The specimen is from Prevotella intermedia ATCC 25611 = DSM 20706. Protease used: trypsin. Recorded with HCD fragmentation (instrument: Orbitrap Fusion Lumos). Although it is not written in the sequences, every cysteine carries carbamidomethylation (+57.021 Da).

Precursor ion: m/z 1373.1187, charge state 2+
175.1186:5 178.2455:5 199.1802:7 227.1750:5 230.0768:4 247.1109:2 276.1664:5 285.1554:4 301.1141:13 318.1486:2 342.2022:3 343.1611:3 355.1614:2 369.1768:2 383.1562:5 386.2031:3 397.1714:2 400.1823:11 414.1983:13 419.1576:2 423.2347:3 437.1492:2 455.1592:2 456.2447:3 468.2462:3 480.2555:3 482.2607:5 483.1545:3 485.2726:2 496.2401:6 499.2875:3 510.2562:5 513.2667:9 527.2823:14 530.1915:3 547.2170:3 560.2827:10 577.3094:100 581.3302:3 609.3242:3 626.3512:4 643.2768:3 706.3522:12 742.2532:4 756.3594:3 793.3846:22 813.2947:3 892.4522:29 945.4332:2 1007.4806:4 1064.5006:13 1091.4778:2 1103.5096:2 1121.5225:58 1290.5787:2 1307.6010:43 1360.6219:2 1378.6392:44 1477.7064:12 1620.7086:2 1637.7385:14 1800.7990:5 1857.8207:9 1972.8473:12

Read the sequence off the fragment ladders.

Precursor: m/z 1373.1187; charge: 2+; neutral mass: 2744.223 Da.

y series, read from the C-terminus, beginning at water plus a proton (19.018):
y1 175.1186: +156.1008 = R
y2 276.1664: +101.0478 = T
y3 423.2347: +147.0683 = F
y4 480.2555: +57.0208 = G
y5 577.3094: +97.0539 = P
y6 706.3522: +129.0428 = E
y7 793.3846: +87.0324 = S
y8 892.4522: +99.0676 = V
y9 1007.4806: +115.0284 = D
y10 1064.5006: +57.0200 = G
y11 1121.5225: +57.0219 = G
y12 1307.6010: +186.0785 = W
y13 1378.6392: +71.0382 = A
y14 1477.7064: +99.0672 = V
y15 1637.7385: +160.0321 = C(+57.02)
y16 1800.7990: +163.0605 = Y
y17 1857.8207: +57.0217 = G
y18 1972.8473: +115.0266 = maybe D
Remainder from the last y ion to MH+: 772.38 = an unread stretch

Reading the b ions from the N-terminus, with a proton (1.007) as the start:
b2 227.1750: +226.1677 = maybe L/I + L/I
b3 342.2022: +115.0272 = D
b4 456.2447: +114.0425 = N
b5 527.2823: +71.0376 = A
b6 626.3512: +99.0689 = V
b? 945.4332: +319.0820 = an unread stretch

Given the precursor mass, the b ion at 626.3512 and the y ion at 1972.8473 break bonds that are 147.04 apart: M(+15.99)

Combined: [226.1677]DNAVM(+15.99)[115.0266]GYCVAWGGDVSEPGFTR. These steps give only the mass of each gap.

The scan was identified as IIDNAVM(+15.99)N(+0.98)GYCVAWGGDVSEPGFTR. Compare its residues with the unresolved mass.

The gap of 226.1677 is II, calculated 226.168.
The gap of 115.0266 is N(+0.98), calculated 115.027.
Calculated mass 2744.221 Da; observed 2744.223 Da.

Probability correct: 99%
Annotated peaks: y1 175.1186; a2 199.1802; b2 227.1750; int. DN 230.0768; int. VM(+15.99) 247.1109; y2 276.1664; int. NAV 285.1554; int. DNA 301.1141; int. AVM(+15.99) 318.1486; b3 342.2022; int. IDN 343.1611; int. DNAV 400.1823; int. IDNA 414.1983; int. VM(+15.99)N(+0.98)G 419.1576; y3 423.2347; b4 456.2447; y4 480.2555; int. M(+15.99)N(+0.98)GY 483.1545; a5 499.2875; b5-NH3 510.2562; b5 527.2823; y5-NH3 560.2827; y5 577.3094; b6-NH3 609.3242; b6 626.3512; y6 706.3522; b7-NH3 756.3594; y7 793.3846; y8 892.4522; b9 945.4332; y9 1007.4806; y10 1064.5006; b10-NH3 1091.4778; y11-H2O 1103.5096; y11 1121.5225; y12-NH3 1290.5787; y12 1307.6010; y13-H2O 1360.6219; y13 1378.6392; y14 1477.7064; y15-NH3 1620.7086; y15 1637.7385; y16 1800.7990; y17 1857.8207; y18 1972.8473